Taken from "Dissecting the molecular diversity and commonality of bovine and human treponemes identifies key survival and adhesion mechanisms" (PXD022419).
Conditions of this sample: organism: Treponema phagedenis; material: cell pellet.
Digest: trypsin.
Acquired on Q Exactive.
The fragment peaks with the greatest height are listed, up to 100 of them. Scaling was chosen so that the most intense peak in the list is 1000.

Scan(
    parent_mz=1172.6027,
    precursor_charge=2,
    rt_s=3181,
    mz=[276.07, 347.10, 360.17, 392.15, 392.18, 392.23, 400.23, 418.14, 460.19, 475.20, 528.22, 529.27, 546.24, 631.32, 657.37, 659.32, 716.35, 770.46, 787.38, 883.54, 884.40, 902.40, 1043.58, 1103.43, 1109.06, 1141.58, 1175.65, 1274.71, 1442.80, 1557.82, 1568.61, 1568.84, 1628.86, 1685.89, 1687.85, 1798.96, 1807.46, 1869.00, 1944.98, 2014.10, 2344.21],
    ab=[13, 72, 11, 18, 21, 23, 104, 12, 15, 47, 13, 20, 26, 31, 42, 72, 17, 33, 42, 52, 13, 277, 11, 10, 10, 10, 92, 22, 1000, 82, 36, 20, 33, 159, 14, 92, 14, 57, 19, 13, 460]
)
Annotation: internal C[Carbamidomethyl]D (276.07) | internal AC[Carbamidomethyl]D (347.10) | b3 (360.17) | internal VYE (392.18) | y3 (400.23) | internal AC[Carbamidomethyl]DA (418.14) | internal C[Carbamidomethyl]DAL (460.19) | b4 (475.20) | b5-18 (528.22) | y4 (529.27) | b5 (546.24) | a6 (631.32) | y5 (657.37) | b6 (659.32) | b7 (716.35) | y6 (770.46) | b8 (787.38) | y7 (883.54) | b9-18 (884.40) | b9 (902.40) | y9 (1175.65) | y10 (1274.71) | y12 (1442.80) | y13 (1557.82) | y14 (1628.86) | y15 (1685.89) | b16 (1687.85) | y16 (1798.96) | b18 (1944.98) | parent (2344.21)
Best match: KAC[Carbamidomethyl]DALGADPAVYELLKEPQR
Estimated confidence: high
Modifications: carbamidomethylation on C3
Monoisotopic mass: 2343.1893 Da
Error: +0.7 ppm
Cleavages seen: 14 of 20
Precursor neutral mass: 2343.191 Da